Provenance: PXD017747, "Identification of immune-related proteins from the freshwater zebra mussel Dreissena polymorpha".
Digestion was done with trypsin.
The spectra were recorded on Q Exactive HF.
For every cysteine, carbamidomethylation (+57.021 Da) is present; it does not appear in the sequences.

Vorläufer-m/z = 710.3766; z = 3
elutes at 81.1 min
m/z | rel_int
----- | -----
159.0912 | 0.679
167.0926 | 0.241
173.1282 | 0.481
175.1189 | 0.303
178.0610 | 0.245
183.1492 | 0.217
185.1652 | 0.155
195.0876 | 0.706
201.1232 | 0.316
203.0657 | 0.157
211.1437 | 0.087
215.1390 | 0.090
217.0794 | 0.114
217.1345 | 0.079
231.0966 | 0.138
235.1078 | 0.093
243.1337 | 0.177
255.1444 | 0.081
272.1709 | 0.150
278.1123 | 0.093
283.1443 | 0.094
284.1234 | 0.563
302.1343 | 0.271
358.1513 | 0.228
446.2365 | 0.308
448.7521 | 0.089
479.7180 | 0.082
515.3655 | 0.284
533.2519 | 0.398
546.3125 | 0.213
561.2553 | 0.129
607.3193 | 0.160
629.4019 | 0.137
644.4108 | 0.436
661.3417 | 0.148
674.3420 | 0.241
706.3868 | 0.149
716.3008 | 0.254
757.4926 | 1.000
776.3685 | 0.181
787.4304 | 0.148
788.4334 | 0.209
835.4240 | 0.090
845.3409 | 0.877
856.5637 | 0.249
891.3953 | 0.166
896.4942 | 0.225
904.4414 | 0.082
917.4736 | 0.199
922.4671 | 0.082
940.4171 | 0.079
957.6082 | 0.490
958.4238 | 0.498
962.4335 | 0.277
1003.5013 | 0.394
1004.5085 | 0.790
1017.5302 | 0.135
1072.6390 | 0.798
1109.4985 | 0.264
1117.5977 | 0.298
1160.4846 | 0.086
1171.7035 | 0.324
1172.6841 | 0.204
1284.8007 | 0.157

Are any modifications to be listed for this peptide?
None.

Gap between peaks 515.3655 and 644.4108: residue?
A gap of 129.0453 fits glutamate (E), residue mass 129.0426.

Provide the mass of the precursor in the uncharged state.
Neutral mass = 3 × (m/z − 1.00728) = 2128.108 Da.

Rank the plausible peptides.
{"GHYTEGAELVDTVLEVIRK": "99%"}

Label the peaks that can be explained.
515.37: y_4; 644.41: y_5; 757.49: y_6; 856.56: y_7; 957.61: y_8; 1072.64: y_9; 1171.70: y_10; 1284.80: y_11; 195.09: b_2; 358.15: b_3; 716.30: b_7; 845.34: b_8; 958.42: b_9; 479.72: b_9(2+); 940.42: b_9-H2O; 167.09: a_2

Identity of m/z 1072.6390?
m/z: 1072.6390 | Ion: y_9 | Description: the last 9 residues (DTVLEVIRK), charge 1+

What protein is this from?
Tubulin beta chain (DPMN_082856, A0A9D3Y8V0), residues 104 to 122.

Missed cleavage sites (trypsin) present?
Uncut after R18; total 1.

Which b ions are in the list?
b2, b3, b7, b8 and b9.